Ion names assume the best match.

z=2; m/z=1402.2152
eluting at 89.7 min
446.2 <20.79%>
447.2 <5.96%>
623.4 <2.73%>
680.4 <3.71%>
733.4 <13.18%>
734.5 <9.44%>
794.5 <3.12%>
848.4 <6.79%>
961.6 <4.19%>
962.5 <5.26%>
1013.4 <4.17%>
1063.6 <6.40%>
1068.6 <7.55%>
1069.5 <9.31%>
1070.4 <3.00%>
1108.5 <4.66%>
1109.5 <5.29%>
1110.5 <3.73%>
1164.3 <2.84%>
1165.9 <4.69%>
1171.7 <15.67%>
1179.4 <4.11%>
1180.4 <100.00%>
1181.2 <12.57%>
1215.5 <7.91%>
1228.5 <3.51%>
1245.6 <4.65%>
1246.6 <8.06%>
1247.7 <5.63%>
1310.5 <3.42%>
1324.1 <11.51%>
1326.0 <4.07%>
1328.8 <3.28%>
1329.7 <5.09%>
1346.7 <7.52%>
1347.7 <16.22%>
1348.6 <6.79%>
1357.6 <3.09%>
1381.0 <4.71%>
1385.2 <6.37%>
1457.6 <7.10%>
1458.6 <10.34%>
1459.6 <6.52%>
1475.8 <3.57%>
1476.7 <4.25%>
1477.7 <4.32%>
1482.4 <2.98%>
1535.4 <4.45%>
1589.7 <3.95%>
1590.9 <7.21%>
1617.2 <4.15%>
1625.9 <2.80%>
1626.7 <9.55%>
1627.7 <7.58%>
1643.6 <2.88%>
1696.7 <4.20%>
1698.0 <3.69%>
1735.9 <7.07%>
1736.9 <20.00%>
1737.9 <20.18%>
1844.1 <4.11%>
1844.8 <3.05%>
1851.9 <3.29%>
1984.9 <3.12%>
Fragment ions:
mz,ion
733.4,y4
848.4,y5
961.6,y6
1108.5,y7
1245.6,y8
1346.7,y9
1475.8,y10
1735.9,y12
446.2,b2
680.4,b4
1068.6,b7
1215.5,b8
1457.6,b10
1329.7,y9-NH3
1458.6,y10-NH3
447.2,b2+i
1459.6,y10-NH3+i
Interpretation: [+229.1629]-TDPHLC[+57.0215]DFLETHFLDEEVK[+229.1629]
Probability correct: 99%
Molecular formula: C120[13C]8H193N27[15N]2O39S; Theoretical neutral mass: 2802.3940 Da; Precursor mass error: +7.8 ppm; Share of listed intensity explained: 25%; Cleavages seen: 11 of 18; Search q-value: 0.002; Source protein: Ferritin light chain (FTL, P02792); Protein positions: 122-140; Species: Homo sapiens; Precursor neutral mass: 2802.416 Da

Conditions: Species of origin: Homo sapiens. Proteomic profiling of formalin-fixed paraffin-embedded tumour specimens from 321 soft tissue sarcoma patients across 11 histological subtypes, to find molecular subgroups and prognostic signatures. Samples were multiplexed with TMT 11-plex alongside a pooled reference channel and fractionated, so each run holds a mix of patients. Peptides were produced with trypsin as the protease. Precursors were fragmented using CID; instrument: Orbitrap Fusion Lumos. Fragment m/z values are accurate only to about 0.5.